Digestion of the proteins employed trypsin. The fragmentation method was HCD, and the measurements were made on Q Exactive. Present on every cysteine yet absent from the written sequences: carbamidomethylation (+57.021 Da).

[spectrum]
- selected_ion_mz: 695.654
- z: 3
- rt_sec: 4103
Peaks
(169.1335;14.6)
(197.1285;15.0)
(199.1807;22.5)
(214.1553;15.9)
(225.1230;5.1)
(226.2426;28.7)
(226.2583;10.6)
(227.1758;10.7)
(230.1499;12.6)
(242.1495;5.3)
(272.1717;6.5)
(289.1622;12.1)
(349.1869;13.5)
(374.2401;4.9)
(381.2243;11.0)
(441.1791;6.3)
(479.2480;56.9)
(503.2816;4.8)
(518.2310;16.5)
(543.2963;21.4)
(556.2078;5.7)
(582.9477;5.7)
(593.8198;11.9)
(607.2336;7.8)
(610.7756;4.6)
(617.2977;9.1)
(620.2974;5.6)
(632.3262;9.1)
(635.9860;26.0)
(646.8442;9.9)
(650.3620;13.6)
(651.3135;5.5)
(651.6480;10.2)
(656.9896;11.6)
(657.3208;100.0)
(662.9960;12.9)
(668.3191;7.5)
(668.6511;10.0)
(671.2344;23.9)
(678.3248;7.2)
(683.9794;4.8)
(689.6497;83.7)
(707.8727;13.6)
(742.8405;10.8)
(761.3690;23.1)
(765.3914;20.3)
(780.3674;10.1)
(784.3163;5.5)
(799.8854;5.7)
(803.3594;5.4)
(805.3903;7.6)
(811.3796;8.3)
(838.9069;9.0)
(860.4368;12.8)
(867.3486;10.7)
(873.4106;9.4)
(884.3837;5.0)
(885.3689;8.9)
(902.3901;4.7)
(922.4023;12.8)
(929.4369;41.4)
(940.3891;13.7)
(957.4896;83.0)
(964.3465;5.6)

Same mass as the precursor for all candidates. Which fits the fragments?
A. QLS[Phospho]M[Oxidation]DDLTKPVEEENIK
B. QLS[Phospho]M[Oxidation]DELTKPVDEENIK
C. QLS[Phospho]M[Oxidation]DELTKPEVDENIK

(A)
Compare the matched b and y ions: 15 for A, 8 for B and 7 for C.

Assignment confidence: confident, 99%
Labelled peaks: 374.2401 = y3; 503.2816 = y4; 632.3262 = y5; 761.3690 = y6; 860.4368 = y7; 957.4896 = y8; 479.2480 = y8++; 543.2963 = y9++; 593.8198 = y10++; 650.3620 = y11++; 707.8727 = y12++; 765.3914 = y13++; 838.9069 = y14++; 922.4023 = y15++; 242.1495 = b2; 873.4106 = y15-H3PO4++; 225.1230 = b2-NH3; 902.3901 = b8-H3PO4; 678.3248 = b12-H3PO4++; 214.1553 = a2; 662.9960 = parent-H3PO4+++; 689.6497 = parent-H2O+++; 169.1335 = internal-PV-CO; 197.1285 = internal-PV; 230.1499 = internal-TK
Probable second peptide in the scan: ILPRPPDNQLCYVGGDNR, 3+, precursor 695.35. Ions: 227.1758 = b2; 289.1622 = y2; 518.2310 = y5; 617.2977 = y6; 780.3674 = y7; 940.3891 = y8